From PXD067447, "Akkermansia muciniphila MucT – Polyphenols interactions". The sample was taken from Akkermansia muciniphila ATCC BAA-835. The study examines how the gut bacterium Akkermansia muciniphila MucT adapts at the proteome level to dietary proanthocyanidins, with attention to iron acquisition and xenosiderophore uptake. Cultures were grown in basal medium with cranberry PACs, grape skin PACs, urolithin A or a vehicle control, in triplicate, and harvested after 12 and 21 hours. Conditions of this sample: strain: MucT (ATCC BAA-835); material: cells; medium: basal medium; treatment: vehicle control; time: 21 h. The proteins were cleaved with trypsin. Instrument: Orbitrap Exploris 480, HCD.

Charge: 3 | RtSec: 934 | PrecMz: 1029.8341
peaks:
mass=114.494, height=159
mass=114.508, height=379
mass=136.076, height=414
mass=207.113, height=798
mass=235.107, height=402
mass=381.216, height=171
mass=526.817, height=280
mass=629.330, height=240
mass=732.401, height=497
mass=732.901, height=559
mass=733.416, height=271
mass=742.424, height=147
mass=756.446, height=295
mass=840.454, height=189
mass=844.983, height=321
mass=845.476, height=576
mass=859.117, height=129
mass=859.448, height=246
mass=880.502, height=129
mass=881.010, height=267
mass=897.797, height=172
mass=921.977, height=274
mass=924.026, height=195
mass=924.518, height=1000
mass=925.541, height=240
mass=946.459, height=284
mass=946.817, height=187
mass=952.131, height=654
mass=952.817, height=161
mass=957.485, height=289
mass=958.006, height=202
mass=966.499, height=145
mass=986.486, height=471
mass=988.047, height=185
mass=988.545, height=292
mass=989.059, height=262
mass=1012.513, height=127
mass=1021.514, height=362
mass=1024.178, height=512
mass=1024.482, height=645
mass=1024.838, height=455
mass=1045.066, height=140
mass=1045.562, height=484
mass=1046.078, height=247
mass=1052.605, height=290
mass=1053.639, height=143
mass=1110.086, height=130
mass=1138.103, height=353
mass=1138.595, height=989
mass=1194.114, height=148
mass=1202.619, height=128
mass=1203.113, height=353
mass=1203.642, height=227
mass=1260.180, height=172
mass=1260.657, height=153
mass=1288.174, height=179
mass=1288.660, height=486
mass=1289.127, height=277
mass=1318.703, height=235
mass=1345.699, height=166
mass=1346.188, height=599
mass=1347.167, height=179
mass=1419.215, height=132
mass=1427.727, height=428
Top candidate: SFYDGNEGENGASAPKPAGADKPAPGLRGEK
Estimated confidence: probable, 90%
PTMs: none; Chemical formula: C132H203N39O47; Theoretical neutral mass: 3086.4694 Da; Error: +3.6 ppm; Organism: Akkermansia muciniphila; Precursor neutral mass: 3086.480 Da; Stretches of unproven order: S1-F2, Y3-D4, G5-N6, G8-E9, G11-A12, P15-K16, P17-D21, P23-A24, P25-K31
Fragment ions: 756.446 -> y7+, 924.518 -> y9+, 526.817 -> y10++, 732.401 -> y15++, 844.983 -> y17++, 880.502 -> y18++, 924.026 -> y19++, 988.047 -> y21++, 1045.066 -> y22++, 1138.103 -> y24++, 1202.619 -> y25++, 1288.174 -> y27++, 235.107 -> b2+, 1194.114 -> y25-NH3++, 207.113 -> a2+, 1024.178 -> precursor-NH3+++, 136.076 -> imm Y, 732.901 -> y15++ iso1, 881.010 -> y18++ iso1, 988.545 -> y21++ iso1, 1203.113 -> y25++ iso1